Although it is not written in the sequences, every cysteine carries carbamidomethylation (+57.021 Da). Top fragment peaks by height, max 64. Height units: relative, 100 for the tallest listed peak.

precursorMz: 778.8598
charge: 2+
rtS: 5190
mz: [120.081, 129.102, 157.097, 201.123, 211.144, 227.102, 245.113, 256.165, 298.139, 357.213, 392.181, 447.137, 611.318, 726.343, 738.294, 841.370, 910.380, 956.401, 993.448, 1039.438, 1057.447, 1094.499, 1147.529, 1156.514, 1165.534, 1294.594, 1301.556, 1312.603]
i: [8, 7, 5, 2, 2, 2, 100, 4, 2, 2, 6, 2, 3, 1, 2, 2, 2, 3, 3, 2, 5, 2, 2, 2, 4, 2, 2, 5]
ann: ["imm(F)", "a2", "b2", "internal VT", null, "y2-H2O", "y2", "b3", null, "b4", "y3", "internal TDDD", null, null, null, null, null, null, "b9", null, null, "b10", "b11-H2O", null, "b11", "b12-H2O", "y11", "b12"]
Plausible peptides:
1. GVVTDDDKYTAFPE: 99%
Modified residues: none; Elemental formula: C69H101N15O26; Mass error: +0.5 ppm; Intensity explained: 86%; Protein match: Uncharacterized protein (AWC38_SpisGene4534, A0A2B4SQ90); Residues: 286-299; Neutral mass: 1555.705 Da; Specificity: one end was not made by the enzyme; Stretches of unproven order: G1-V2, D5-Y9, P13-E14

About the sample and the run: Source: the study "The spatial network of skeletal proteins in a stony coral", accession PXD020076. This sample is of Stylophora pistillata origin. Protease: trypsin. The peptides were measured on Q Exactive HF.